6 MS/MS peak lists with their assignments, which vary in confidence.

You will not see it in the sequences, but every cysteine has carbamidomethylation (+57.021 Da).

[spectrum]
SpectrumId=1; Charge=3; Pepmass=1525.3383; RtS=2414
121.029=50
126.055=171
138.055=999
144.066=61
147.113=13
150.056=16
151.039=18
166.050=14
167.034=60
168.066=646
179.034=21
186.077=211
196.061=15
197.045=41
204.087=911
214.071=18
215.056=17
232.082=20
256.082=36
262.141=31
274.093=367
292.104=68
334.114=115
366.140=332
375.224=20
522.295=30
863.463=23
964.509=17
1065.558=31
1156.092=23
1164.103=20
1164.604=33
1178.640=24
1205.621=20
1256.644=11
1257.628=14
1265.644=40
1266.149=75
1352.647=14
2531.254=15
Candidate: VLN[+2245.7990]HSDNQLQLTTGNGLFIDK via the M+1 peak - probable, 90%
PTMs: an N-glycan of composition HexNAc5Hex4NeuAc2 on N3 | Calculated mass: 4571.9907 Da | Order taken from the database: V1-Q10, G14-L17
Peak identities: [(147.113, "y1"), (262.141, "y2"), (375.224, "y3"), (522.295, "y4"), (863.463, "y8"), (964.509, "y9"), (1065.558, "y10"), (1178.640, "y11"), (138.055, "ox HexNAc fragment"), (144.066, "ox HexNAc fragment"), (168.066, "ox HexNAc-2H2O"), (186.077, "ox HexNAc-H2O"), (204.087, "ox HexNAc"), (274.093, "ox NeuAc-H2O"), (292.104, "ox NeuAc"), (366.140, "ox HexHexNAc"), (1164.103, "Y0^2"), (1265.644, "Y1^2"), (1164.604, "Y0^2 iso1"), (1266.149, "Y1^2 iso1")]

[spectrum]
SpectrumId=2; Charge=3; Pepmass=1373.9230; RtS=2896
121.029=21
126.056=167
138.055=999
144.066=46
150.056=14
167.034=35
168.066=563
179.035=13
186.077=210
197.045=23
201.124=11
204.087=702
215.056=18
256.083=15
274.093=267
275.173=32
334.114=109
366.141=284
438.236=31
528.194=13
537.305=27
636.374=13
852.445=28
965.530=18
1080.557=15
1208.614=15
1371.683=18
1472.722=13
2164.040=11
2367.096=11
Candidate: no confident match

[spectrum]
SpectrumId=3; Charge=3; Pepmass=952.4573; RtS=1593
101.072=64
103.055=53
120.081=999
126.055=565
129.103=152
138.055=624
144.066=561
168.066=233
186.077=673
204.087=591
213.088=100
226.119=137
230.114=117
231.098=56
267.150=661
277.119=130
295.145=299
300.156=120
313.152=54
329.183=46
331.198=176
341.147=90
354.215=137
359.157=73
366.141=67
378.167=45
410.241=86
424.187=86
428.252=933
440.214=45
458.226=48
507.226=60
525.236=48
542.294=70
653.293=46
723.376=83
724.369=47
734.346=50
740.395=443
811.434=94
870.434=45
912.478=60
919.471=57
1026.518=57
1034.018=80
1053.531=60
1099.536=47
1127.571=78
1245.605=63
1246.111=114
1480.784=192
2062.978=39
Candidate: FFETQVEEPQKTNTAPTNPPSK plus O-linked sugar of composition HexNAc1Hex1 (+365.132 Da), site not determined - probable, 90%
Peak identities: [(331.198, "y3"), (428.252, "y4"), (542.294, "y5"), (740.395, "y7"), (811.434, "y8"), (912.478, "y9"), (1026.518, "y10"), (1127.571, "y11"), (1480.784, "y14"), (919.471, "y17^2"), (1034.018, "y19^2"), (295.145, "b2"), (424.187, "b3"), (525.236, "b4"), (653.293, "b5"), (2062.978, "b18"), (129.103, "y1-H2O"), (410.241, "y4-H2O"), (723.376, "y7-NH3"), (507.226, "b4-H2O"), (734.346, "b6-H2O"), (267.150, "a2"), (138.055, "ox HexNAc fragment"), (144.066, "ox HexNAc fragment"), (168.066, "ox HexNAc-2H2O"), (186.077, "ox HexNAc-H2O"), (204.087, "ox HexNAc"), (366.141, "ox HexHexNAc"), (1245.605, "Y0^2"), (213.088, "int(ET-H2O)"), (226.119, "int(PQ)"), (230.114, "int(TQ)"), (231.098, "int(ET)"), (277.119, "int(FE)"), (313.152, "int(PTN)"), (329.183, "int(TQV)"), (341.147, "int(ETQ-H2O)"), (354.215, "int(PQK)"), (359.157, "int(ETQ)"), (378.167, "int(FET)"), (458.226, "int(ETQV)"), (101.072, "immonium Q"), (120.081, "immonium F"), (1246.111, "Y0^2 iso1")]

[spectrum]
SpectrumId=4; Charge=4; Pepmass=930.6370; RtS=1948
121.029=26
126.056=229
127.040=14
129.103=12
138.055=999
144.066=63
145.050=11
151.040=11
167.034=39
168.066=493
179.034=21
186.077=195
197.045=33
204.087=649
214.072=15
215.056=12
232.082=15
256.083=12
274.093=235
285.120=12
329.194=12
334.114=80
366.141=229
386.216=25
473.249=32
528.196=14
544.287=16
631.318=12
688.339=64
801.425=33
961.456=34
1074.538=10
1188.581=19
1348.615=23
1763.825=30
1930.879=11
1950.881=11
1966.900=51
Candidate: NSTLCNLCIGSASGPGR plus an N-glycan near 1956 Da; its composition is open - probable, 90%
Peak identities: [(329.194, "y3"), (386.216, "y4"), (473.249, "y5"), (544.287, "y6"), (631.318, "y7"), (688.339, "y8"), (801.425, "y9"), (961.456, "y10"), (1074.538, "y11"), (1188.581, "y12"), (1348.615, "y13"), (285.120, "b3-H2O"), (138.055, "ox HexNAc fragment"), (144.066, "ox HexNAc fragment"), (168.066, "ox HexNAc-2H2O"), (186.077, "ox HexNAc-H2O"), (204.087, "ox HexNAc"), (366.141, "ox HexHexNAc"), (528.196, "ox Hex2HexNAc"), (1763.825, "Y0"), (1966.900, "Y1")]

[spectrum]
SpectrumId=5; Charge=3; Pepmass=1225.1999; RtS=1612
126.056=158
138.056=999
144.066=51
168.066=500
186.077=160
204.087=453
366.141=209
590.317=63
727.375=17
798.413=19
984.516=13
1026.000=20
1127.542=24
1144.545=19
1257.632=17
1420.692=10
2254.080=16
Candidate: SSLN[+1622.5816]QTYICSVAHPASSTK - probable, 90%
PTMs: an N-glycan of composition HexNAc4Hex5 on N4 | Calculated mass: 3672.5606 Da | Order taken from the database: S1-T6, S10-V11, P14-K19
Peak identities: [(590.317, "y6"), (727.375, "y7"), (798.413, "y8"), (984.516, "y10"), (1144.545, "y11"), (1257.632, "y12"), (1420.692, "y13"), (138.056, "ox HexNAc fragment"), (144.066, "ox HexNAc fragment"), (168.066, "ox HexNAc-2H2O"), (186.077, "ox HexNAc-H2O"), (204.087, "ox HexNAc"), (366.141, "ox HexHexNAc"), (1026.000, "Y0^2"), (1127.542, "Y1^2"), (2254.080, "Y1")]

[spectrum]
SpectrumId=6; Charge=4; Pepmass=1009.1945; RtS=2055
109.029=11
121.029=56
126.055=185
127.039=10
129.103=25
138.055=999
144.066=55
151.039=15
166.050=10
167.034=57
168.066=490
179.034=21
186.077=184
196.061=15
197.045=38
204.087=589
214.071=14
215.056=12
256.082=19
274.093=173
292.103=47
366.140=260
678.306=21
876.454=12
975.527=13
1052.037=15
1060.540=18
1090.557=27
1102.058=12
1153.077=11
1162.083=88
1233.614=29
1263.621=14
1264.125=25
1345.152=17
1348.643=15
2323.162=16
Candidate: not identified

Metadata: Species: Equus caballus. Synovial fluid from horses with varying osteoarthritis severity was analysed by label-free proteomics, both native and after ProteoMiner depletion. The study aims to find protein markers that stratify osteoarthritis severity. The protease here was trypsin. The experiment used Q Exactive as its mass spectrometer.